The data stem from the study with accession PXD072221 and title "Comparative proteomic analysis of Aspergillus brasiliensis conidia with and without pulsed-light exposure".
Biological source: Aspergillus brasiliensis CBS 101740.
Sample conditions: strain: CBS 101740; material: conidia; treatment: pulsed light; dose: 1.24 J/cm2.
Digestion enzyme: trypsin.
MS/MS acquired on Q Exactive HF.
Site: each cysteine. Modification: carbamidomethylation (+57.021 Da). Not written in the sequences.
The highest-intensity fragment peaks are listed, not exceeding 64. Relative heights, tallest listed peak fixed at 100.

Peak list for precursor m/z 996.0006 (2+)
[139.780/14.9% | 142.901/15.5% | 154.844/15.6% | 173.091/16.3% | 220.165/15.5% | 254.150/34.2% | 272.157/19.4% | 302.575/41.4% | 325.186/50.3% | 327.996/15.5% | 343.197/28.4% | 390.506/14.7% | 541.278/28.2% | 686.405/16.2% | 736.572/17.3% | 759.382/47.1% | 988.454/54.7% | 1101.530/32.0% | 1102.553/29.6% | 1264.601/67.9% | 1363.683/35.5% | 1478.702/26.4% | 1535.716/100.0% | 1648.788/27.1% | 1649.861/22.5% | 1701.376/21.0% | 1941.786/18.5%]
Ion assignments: 541.278 -> y5, 759.382 -> y7, 988.454 -> y9, 1101.530 -> y10, 1264.601 -> y11, 1363.683 -> y12, 1478.702 -> y13, 1535.716 -> y14, 1648.788 -> y15, 272.157 -> b3, 343.197 -> b4, 254.150 -> b3-18, 325.186 -> b4-18, 173.091 -> int TA
Proposed peptides:
  GLTALGDVYINDAFGTAHR - 0.99
Modifications: none; Chemical formula: C88H135N25O28; Mass error: -2.1 ppm; Explained intensity: 69%; Bonds covered: 10 of 18; Protein: Phosphoglycerate kinase (ASPBRDRAFT_121608, A0A1L9UQT3); Protein positions: 153-171; Organism: Aspergillus brasiliensis; Stretches of unproven order: G1-T3, N11-D12, A13-F14, G15-R19